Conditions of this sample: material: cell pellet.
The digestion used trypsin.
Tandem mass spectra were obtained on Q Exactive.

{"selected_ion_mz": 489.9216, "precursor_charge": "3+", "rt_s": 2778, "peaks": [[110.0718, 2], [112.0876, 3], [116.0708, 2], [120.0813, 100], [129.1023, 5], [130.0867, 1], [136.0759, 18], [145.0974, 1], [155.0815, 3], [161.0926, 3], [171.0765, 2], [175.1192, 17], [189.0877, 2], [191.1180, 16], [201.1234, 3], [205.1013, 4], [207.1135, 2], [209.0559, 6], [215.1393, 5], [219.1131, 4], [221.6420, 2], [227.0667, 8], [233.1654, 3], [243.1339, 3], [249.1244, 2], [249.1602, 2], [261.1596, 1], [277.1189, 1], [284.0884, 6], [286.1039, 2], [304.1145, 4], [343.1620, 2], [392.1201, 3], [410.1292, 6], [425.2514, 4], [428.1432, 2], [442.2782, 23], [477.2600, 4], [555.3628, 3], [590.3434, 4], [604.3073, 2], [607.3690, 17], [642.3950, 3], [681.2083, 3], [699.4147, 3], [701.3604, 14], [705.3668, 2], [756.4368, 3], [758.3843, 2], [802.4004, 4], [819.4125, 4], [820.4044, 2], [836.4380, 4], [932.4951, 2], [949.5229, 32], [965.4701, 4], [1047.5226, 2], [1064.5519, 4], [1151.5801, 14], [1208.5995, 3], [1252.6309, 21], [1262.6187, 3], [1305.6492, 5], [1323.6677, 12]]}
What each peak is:
175.1192: y_1
604.3073: y_5
701.3604: y_6
802.4004: y_7
965.4701: y_8
243.1339: b_2
1208.5995: y_10-NH3
215.1393: a_2
112.0876: imm(R-NH3)
120.0813: imm(F)
136.0759: imm(Y)
Best candidate: IEFLYTPGEKDR
Reliability: very strong
Matched intensity: 38% | Cleavages seen: 6 of 11 | From protein: ABC transporter, solute-binding protein (FUT82_03370, A0A0B7GUR3) | Neutral mass: 1466.743 Da
Looks chimeric with: FATSDLNDLYRR, 3+, precursor 490.92. Ions: b_2 219.1131, y_4 607.3690, y_6 836.4380, y_7 949.5229, y_8 1064.5519, y_9 1151.5801, y_10 1252.6309, y_11 1323.6677